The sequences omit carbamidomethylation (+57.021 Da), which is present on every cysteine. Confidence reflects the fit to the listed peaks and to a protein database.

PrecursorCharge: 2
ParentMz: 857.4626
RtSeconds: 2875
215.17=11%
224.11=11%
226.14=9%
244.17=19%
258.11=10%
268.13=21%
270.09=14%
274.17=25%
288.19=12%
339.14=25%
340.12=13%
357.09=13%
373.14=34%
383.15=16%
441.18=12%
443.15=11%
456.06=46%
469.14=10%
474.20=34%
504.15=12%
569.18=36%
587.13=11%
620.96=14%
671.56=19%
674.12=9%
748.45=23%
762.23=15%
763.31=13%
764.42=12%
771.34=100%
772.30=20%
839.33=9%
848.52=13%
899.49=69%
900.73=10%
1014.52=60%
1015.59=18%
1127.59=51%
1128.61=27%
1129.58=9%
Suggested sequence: DAWTLLDKPAVITDR, confident, 99%
PTMs: none; Bond coverage: 7 of 14; Order not shown by the fragments: D1-W3, P9-V11, I12-R15
Peak annotations:
y7: 771.34
y8: 899.49
y9: 1014.52
y10: 1127.59
b4-H2O: 456.06
b5-H2O: 569.18
b3: 373.14
b4: 474.20
y10 isotope: 1128.61
y7 isotope: 772.30
y12^2: 671.56
y9 isotope: 1015.59
y11^2: 620.96
parent-H2O^2: 848.52
y4: 504.15
b5: 587.13

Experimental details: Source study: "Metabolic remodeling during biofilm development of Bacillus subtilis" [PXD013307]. Species: Bacillus subtilis subsp. subtilis NCIB 3610 = ATCC 6051 = DSM 10. The sample: strain: NCIB 3610; material: pellicle biofilm cells; time: 32 h. Protein cleavage by trypsin. Acquired with HCD fragmentation. The fragment scans are low resolution (about ±0.5 m/z).